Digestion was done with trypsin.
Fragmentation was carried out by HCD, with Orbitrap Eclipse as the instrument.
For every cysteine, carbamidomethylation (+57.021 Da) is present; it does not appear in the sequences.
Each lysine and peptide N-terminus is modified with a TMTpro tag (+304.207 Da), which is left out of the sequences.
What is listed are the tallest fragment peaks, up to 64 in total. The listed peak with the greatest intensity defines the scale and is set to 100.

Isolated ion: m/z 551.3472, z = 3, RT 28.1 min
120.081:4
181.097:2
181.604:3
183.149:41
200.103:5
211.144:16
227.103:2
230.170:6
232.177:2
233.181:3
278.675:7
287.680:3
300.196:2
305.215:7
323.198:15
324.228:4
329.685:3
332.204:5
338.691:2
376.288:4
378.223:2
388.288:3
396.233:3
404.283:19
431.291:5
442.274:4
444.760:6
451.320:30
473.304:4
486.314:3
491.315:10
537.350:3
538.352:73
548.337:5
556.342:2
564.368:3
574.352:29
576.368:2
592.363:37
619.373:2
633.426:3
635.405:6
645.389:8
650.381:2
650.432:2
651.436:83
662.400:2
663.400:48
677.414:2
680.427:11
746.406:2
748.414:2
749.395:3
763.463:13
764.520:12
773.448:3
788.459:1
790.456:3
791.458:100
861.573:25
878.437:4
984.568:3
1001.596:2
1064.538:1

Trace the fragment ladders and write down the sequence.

Given a precursor m/z of 551.3472 and a charge of 3+, the neutral mass equals 1651.020 Da.

In the y series, reading runs from the C-terminus and begins at water plus a proton (19.018):
y1 451.320: +432.302 = K(+304.21)
y2 538.352: +87.032 = S
y3 651.436: +113.084 = L/I
y4 764.520: +113.084 = L/I
y5 861.573: +97.053 = P
From the final y ion to the whole peptide (MH+): 790.45 = a stretch that the mass alone does not identify

b fragments, read from the N-terminus, starting with one proton (1.007):
b1 404.283: +403.276 = V with the terminal +304.21
b2 491.315: +87.032 = S
b3 592.363: +101.048 = T
b4 663.400: +71.037 = A
b5 791.458: +128.058 = Q
b7 1001.596: +210.138 = possibly L/I + P
Step from the final b ion to the whole peptide (MH+ - H2O): 632.42 = a stretch that the mass alone does not identify

The matched peptide reads VSTAQPILSK and has a calculated mass of 1651.017 Da. The mass differences alone cannot distinguish L from I.

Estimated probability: 0.99
Interpreted peaks: 183.149 [internal PI-28], 200.103 [internal AQ], 211.144 [internal PI], 305.215 [intact tag], 324.228 [internal PIL], 376.288 [a_1], 404.283 [b_1], 431.291 [y_5^2], 451.320 [y_1], 473.304 [b_2-18], 486.314 [y_6-18^2], 491.315 [b_2], 538.352 [y_2], 564.368 [a_3], 574.352 [b_3-18], 592.363 [b_3], 633.426 [y_3-18], 635.405 [a_4], 645.389 [b_4-18], 651.436 [y_3], 663.400 [b_4], 763.463 [a_5], 764.520 [y_4], 773.448 [b_5-18], 791.458 [b_5], 861.573 [y_5], 984.568 [b_7-17], 1001.596 [b_7]